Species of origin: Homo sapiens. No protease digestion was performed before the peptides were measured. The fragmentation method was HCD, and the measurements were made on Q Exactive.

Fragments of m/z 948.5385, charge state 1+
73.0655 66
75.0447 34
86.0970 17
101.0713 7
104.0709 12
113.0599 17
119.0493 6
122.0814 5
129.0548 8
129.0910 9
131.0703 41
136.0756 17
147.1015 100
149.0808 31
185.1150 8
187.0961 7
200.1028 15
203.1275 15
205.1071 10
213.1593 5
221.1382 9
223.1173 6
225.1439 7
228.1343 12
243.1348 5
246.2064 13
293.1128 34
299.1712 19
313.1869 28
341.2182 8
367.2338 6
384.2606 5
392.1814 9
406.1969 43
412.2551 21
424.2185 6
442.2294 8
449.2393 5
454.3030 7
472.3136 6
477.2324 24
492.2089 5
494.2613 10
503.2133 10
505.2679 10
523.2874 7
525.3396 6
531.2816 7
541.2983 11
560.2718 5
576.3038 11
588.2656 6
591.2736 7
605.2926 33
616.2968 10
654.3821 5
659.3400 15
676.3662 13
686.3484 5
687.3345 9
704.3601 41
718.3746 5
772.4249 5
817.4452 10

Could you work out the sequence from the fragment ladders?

Precursor (1+) at m/z 948.5385: neutral mass 947.531 Da.

The b ladder begins at 1.007 (a proton) and is read from the N-terminus:
b2 293.1128: +292.1055 = perhaps E + Y (order unknown)
b3 406.1969: +113.0841 = L/I
b4 477.2324: +71.0355 = A
b5 605.2926: +128.0602 = Q
b6 704.3601: +99.0675 = V
b7 817.4452: +113.0851 = L/I
Delta mass, final b ion to full peptide (MH+ minus water): 113.08 = L/I

Reading, N- to C-terminus: [292.1055]LAQVLL (unresolved stretches are given as masses). Any L could be I.

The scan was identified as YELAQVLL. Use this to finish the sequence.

YE weighs 292.106, for the gap of 292.1055.
Peptide mass: 947.533 Da (calculated).

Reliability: 99%
Fragment matches:
- immonium L/I, 86.10
- immonium Q, 101.07
- immonium Y, 136.08
- b2, 293.11
- AQV internal, 299.17
- LAQ internal, 313.19
- QVL internal, 341.22
- b3, 406.20
- LAQV internal, 412.26
- ELAQ internal, 442.23
- a4, 449.24
- y4-H2O, 454.30
- y4, 472.31
- b4, 477.23
- b5-NH3, 588.27
- b5, 605.29
- a6, 676.37
- b6-H2O, 686.35
- b6-NH3, 687.33
- b6, 704.36
- b7, 817.45